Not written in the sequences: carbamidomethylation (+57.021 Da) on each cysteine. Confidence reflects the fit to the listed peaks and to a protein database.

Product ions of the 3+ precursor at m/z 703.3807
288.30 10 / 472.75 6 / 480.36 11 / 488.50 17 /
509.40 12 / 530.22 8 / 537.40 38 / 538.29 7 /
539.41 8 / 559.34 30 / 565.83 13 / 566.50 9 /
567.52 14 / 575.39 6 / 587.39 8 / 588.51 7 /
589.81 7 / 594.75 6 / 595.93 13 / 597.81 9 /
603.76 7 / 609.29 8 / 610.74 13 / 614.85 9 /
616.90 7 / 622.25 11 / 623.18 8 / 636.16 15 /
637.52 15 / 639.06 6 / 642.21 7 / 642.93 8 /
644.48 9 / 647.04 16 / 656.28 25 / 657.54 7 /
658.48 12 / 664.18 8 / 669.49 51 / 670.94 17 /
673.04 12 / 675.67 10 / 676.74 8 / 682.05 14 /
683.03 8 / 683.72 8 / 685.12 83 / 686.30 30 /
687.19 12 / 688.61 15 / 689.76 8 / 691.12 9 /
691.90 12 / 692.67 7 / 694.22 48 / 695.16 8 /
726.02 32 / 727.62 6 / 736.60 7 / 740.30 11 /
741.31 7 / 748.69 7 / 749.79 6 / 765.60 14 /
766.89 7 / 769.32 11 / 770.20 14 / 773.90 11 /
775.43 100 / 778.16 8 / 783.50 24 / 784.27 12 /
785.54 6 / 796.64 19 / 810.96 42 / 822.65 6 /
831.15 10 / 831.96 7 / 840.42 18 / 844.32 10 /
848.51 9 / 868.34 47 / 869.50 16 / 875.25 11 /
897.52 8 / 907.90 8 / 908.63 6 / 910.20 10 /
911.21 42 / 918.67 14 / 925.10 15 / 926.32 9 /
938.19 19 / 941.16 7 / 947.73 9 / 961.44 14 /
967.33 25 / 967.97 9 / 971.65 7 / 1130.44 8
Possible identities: {"AVFKLDM(ox)QQLM(ox)LVAEALR": "99%"}
Mods: oxidation on M7 and oxidation on M11 | Elemental formula: C93H158N24O27S2 | Error: +1.6 ppm | Share of listed intensity explained: 25% | Bond coverage: 7 of 17 | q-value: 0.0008 | Taxon: Trypanosoma brucei
Annotation:
288.30: y2
658.48: y6
918.67: y8
644.48: y11++
539.41: b9++
595.93: b10++
669.49: b11++
726.02: b12++
810.96: b14++
911.21: b16++
559.34: y5 or b5
775.43: y13++ or b13++

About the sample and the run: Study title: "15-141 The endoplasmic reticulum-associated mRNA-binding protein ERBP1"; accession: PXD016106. The analysed material came from Trypanosoma brucei. The study characterises the Trypanosoma brucei ER-associated mRNA-binding protein ERBP1. Proteins co-purifying with TAP-tagged ERBP1 from bloodstream-form cells were identified by LC-MS in three independent experiments, with TAP-GFP cell lines as control. Conditions of this sample: material: bloodstream-form cells, affinity-purified protein complexes; extract: tandem affinity purification eluate. The sample was digested using trypsin. These are CID spectra acquired on LTQ Orbitrap. The fragment scans are low resolution (about ±0.5 m/z).